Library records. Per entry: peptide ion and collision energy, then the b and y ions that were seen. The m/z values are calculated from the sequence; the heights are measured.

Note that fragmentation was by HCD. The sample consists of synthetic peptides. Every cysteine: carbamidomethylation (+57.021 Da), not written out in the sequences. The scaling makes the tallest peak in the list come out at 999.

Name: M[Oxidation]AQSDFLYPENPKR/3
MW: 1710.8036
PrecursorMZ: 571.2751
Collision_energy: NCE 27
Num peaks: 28
175.119 46 y_1
200.637 7 y_3^2
219.080 172 b_2
257.658 22 y_4^2
303.214 4 y_2
322.180 9 y_5^2
347.138 148 b_3
370.706 994 y_6^2
400.267 79 y_3
434.170 25 b_4
452.238 390 y_7^2
508.780 74 y_8^2
514.310 119 y_4
549.197 54 b_5
582.314 105 y_9^2
639.828 72 y_10^2
643.352 69 y_5
683.344 261 y_11^2
696.266 151 b_6
740.405 999 y_6
747.373 198 y_12^2
782.891 84 y_13^2
809.350 166 b_7
903.468 164 y_7
972.413 25 b_8
1016.552 26 y_8
1163.621 8 y_9
1365.680 5 y_11

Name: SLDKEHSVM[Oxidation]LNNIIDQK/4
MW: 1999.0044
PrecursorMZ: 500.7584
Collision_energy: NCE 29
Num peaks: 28
147.113 141 y_1
201.123 265 b_2
252.145 34 y_4^2
275.171 254 y_2
316.150 32 b_3
348.499 35 b_9^3
355.677 13 b_6^2
390.198 291 y_3
399.193 18 b_7^2
424.208 32 b_11^3
448.727 35 b_8^2
462.222 51 b_12^3
503.282 999 y_4
522.245 278 b_9^2
573.288 26 b_5
578.787 140 b_10^2
602.324 15 y_10^2
616.366 78 y_5
635.808 208 b_11^2
645.840 44 y_11^2
692.830 580 b_12^2
710.347 28 b_6
714.369 16 y_12^2
730.409 51 y_6
749.372 43 b_13^2
797.379 19 b_7
896.447 29 b_8
1043.483 25 b_9

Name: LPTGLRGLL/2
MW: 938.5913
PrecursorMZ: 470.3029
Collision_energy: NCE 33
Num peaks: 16
132.102 75 y_1
211.144 86 b_2
245.186 8 y_2
312.192 11 b_3
348.214 51 b_7^2
365.235 17 y_7^2
369.213 8 b_4
404.756 52 b_8^2
413.761 972 y_8^2
458.309 26 y_4
571.393 36 y_5
628.414 469 y_6
695.420 47 b_7
729.462 999 y_7
808.504 34 b_8
826.515 391 y_8

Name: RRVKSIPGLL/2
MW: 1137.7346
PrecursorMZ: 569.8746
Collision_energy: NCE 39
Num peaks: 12
132.102 599 y_1
245.186 396 y_2
302.207 130 y_3
314.206 138 b_5^2
370.748 467 b_6^2
399.260 999 y_4
419.275 148 b_7^2
447.785 848 b_8^2
504.327 784 b_9^2
627.405 135 b_5
740.489 390 b_6
894.563 275 b_8

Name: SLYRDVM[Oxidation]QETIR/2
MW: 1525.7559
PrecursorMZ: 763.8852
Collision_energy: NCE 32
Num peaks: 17
175.119 999 y_1
201.123 268 b_2
288.203 138 y_2
389.251 505 y_3
518.293 123 y_4
520.288 172 b_4
635.315 440 b_5
646.352 167 y_5
734.383 164 b_6
793.387 164 y_6
881.419 128 b_7
892.456 165 y_7
1007.483 198 y_8
1009.477 113 b_8
1138.520 101 b_9
1239.567 117 b_10
1352.651 143 b_11

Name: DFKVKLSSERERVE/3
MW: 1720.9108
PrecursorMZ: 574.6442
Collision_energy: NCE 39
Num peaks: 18
148.060 119 y_1
247.129 13 y_2
263.103 19 b_2
344.690 53 y_5^2
391.198 14 b_3
403.230 70 y_3
452.728 16 y_7^2
490.266 52 b_4
496.244 89 y_8^2
532.273 43 y_4
552.786 262 y_9^2
616.833 752 y_10^2
666.367 999 y_11^2
688.374 26 y_5
730.415 291 y_12^2
738.402 13 b_12^2
991.480 13 y_8
1104.564 10 y_9

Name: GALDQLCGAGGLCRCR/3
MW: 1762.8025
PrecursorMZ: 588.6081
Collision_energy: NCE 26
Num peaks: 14
129.066 39 b_2
175.119 8 y_1
242.150 89 b_3
357.177 114 b_4
439.708 43 y_7^2
475.226 10 y_8^2
485.235 29 b_5
503.737 168 y_9^2
583.752 594 y_10^2
598.320 32 b_6
640.294 542 y_11^2
704.324 481 y_12^2
761.837 999 y_13^2
818.379 265 y_14^2

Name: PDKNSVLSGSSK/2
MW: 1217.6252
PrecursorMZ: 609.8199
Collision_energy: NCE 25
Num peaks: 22
147.113 136 y_1
213.087 243 b_2
234.145 114 y_2
341.182 298 b_3
378.198 142 y_4
455.225 214 b_4
465.230 329 y_5
503.780 999 y_10^2
542.257 55 b_5
561.293 390 y_11^2
578.314 362 y_6
641.325 136 b_6
677.383 140 y_7
754.409 183 b_7
764.415 368 y_8
841.441 45 b_8
878.458 730 y_9
898.463 36 b_9
985.495 42 b_10
1006.553 262 y_10
1072.527 112 b_11
1121.580 152 y_11

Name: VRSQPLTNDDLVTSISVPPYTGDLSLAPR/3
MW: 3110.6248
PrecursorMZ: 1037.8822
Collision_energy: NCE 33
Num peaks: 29
175.119 78 y_1
272.166 64 y_5^2
272.172 64 y_2
343.209 29 y_3
471.267 126 b_4
543.325 18 y_5
563.778 118 b_10^2
595.314 72 y_11^2
620.320 187 b_11^2
643.841 764 y_12^2
656.409 153 y_6
669.854 100 b_12^2
681.404 72 b_6
720.378 75 b_13^2
763.894 24 b_14^2
782.452 39 b_7
828.457 40 y_8
929.505 69 y_9
1011.522 52 b_9
1092.568 70 y_10
1126.549 179 b_10
1189.621 98 y_11
1239.633 138 b_11
1286.674 999 y_12
1338.701 141 b_12
1385.742 41 y_13
1439.749 34 b_13
1472.774 114 y_14
1825.965 59 b_17

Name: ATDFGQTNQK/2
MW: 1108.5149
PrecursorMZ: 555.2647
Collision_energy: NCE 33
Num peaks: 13
147.113 315 y_1
173.092 278 b_2
275.171 69 y_2
389.214 186 y_3
411.709 46 y_7^2
435.187 48 b_4
469.222 45 y_8^2
490.262 317 y_4
519.746 52 y_9^2
618.321 128 y_5
675.342 999 y_6
822.410 303 y_7
937.437 664 y_8

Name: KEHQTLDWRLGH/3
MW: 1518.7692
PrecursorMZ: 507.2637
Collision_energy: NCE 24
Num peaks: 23
156.077 264 y_1
213.098 22 y_2
258.145 20 b_2
262.135 22 b_4^2
312.659 65 b_5^2
326.182 24 y_3
334.685 999 y_5^2
369.201 106 b_6^2
395.204 23 b_3
426.714 48 b_7^2
448.741 17 y_7^2
523.262 99 b_4
563.294 34 y_9^2
597.804 33 b_9^2
624.310 27 b_5
631.823 217 y_10^2
668.363 83 y_5
682.857 117 b_11^2
696.344 160 y_11^2
737.394 20 b_6
783.390 113 y_6
852.421 311 b_7
896.474 22 y_7

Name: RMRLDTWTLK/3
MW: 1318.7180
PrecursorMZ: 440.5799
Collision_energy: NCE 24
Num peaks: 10
147.113 376 y_1
260.197 74 y_2
336.684 268 b_5^2
361.245 21 y_3
387.208 17 b_6^2
480.248 61 b_7^2
530.771 668 b_8^2
587.313 999 b_9^2
648.372 112 y_5
763.398 21 y_6